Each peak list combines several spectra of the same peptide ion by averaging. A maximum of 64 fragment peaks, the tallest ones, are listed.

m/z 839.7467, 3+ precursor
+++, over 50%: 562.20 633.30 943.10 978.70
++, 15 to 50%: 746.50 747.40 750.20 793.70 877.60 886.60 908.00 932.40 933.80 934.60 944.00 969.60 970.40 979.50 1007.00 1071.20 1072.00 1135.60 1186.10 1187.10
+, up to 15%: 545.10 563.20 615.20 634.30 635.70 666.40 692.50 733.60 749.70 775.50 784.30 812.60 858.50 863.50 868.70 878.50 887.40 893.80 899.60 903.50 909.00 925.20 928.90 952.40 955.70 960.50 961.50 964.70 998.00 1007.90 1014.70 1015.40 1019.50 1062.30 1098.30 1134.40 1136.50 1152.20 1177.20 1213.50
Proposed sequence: DVTGQLHFDSLGLDSWLAGQETK (0.99)
Share of listed intensity explained: 59%
Protein: Bifunctional NAD(P)H-hydrate repair enzyme Nnr (nnr, P31806)
Location: 207-229
Protein's organism: Escherichia coli
Interpreted peaks:
545.10 → y5-NH3
562.20 → y5
563.20 → y5 M+1
633.30 → y6
634.30 → y6 M+1
692.50 → b13^2
746.50 → y7
747.40 → y7 M+1
750.20 → b14^2
793.70 → b15^2
886.60 → b16^2
932.40 → y8
943.10 → b17^2
952.40 → y17^2
969.60 → b18-H2O^2
978.70 → b18^2
1007.00 → b19^2
1019.50 → y9
1071.20 → b20^2
1134.40 → y10
1135.60 → b21^2
1152.20 → y21^2
1177.20 → b22-H2O^2
1186.10 → b22^2
1213.50 → b11

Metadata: The material is from Escherichia coli. These are CID spectra. Low-resolution MS/MS; allow 0.5 m/z on fragment masses.